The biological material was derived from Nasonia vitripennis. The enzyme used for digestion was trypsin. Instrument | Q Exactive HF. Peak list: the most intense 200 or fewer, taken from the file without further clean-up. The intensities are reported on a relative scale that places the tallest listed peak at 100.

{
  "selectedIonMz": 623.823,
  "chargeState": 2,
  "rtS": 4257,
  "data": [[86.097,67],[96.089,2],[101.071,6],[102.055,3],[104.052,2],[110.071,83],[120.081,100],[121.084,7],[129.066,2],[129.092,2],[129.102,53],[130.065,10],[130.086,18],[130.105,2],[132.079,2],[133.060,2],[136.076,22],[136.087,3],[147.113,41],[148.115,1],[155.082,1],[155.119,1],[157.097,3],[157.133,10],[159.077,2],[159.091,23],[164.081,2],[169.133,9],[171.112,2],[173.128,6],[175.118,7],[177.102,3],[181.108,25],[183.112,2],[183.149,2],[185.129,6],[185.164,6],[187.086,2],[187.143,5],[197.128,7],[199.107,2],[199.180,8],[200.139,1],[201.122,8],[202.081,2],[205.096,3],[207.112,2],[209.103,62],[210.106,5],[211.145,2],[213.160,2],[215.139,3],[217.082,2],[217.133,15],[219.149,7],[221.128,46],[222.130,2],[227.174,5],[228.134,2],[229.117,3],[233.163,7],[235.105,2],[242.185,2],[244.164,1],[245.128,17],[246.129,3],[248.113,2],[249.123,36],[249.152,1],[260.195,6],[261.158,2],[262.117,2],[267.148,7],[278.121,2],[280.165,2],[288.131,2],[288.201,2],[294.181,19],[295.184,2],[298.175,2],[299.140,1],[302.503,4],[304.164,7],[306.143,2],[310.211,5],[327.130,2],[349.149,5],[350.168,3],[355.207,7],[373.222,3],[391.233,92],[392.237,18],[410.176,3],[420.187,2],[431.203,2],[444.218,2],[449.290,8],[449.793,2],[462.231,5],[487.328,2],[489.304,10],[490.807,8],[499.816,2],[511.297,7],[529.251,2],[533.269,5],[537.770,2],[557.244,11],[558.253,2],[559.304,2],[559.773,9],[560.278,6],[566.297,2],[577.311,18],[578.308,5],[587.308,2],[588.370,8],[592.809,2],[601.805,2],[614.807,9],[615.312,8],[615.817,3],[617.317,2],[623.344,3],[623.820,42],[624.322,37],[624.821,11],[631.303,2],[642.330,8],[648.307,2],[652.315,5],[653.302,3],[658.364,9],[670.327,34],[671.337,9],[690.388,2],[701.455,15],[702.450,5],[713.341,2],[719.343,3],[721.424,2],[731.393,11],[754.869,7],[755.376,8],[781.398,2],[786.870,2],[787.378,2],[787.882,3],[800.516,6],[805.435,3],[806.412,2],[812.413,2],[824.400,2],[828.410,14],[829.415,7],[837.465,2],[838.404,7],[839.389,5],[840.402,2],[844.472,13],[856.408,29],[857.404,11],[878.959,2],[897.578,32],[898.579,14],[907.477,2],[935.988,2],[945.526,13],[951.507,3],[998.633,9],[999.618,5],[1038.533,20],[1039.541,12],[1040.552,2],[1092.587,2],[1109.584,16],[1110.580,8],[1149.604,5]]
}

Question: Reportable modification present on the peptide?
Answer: Negative.

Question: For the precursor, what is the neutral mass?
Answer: 1245.631 Da, obtained as 2 × (m/z − 1.00728).

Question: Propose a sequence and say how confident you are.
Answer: HASNFLWPFK
How sure: 99%

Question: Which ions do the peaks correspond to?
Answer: 86.097 -> L/I immonium, 110.071 -> H immonium, 120.081 -> F immonium, 121.084 -> F immonium iso1, 129.102 -> y1-H2O+, 130.086 -> y1-NH3+, 130.105 -> y1-H2O+ iso1, 147.113 -> y1+, 148.115 -> y1+ iso1, 159.077 -> AS internal, 159.091 -> W immonium, 181.108 -> a2+, 202.081 -> SN internal, 209.103 -> b2+, 210.106 -> b2+ iso1, 217.133 -> PF-CO internal, 233.163 -> FL-CO internal, 245.128 -> PF internal, 246.129 -> PF internal iso1, 261.158 -> FL internal, 262.117 -> NF internal, 278.121 -> b3-H2O+, 294.181 -> y2+, 295.184 -> y2+ iso1, 349.149 -> SNF internal, 373.222 -> y3-H2O+, 391.233 -> y3+, 392.237 -> y3+ iso1, 410.176 -> b4+, 420.187 -> ASNF internal, 462.231 -> SNFL internal, 529.251 -> a5+, 557.244 -> b5+, 559.304 -> y4-H2O+, 577.311 -> y4+, 614.807 -> p-H2O++, 615.312 -> p-H2O++ iso1, 615.817 -> p-H2O++ iso2, 623.820 -> p++, 624.322 -> p++ iso1, 624.821 -> p++ iso2, 642.330 -> a6+, 652.315 -> b6-H2O+, 653.302 -> b6-NH3+, 670.327 -> b6+, 690.388 -> y5+, 828.410 -> a7+, 829.415 -> a7+ iso1, 837.465 -> y6+, 838.404 -> b7-H2O+, 839.389 -> b7-NH3+, 856.408 -> b7+, 857.404 -> b7+ iso1, 951.507 -> y7+, 1038.533 -> y8+, 1039.541 -> y8+ iso1, 1040.552 -> y8+ iso2, 1109.584 -> y9+, 1110.580 -> y9+ iso1

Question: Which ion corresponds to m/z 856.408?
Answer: m/z 856.408 is due to b7+, that is, the first 7 residues (HASNFLW), charge 1+.

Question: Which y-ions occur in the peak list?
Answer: y1, y2, y3, y4, y5, y6, y7, y8 and y9.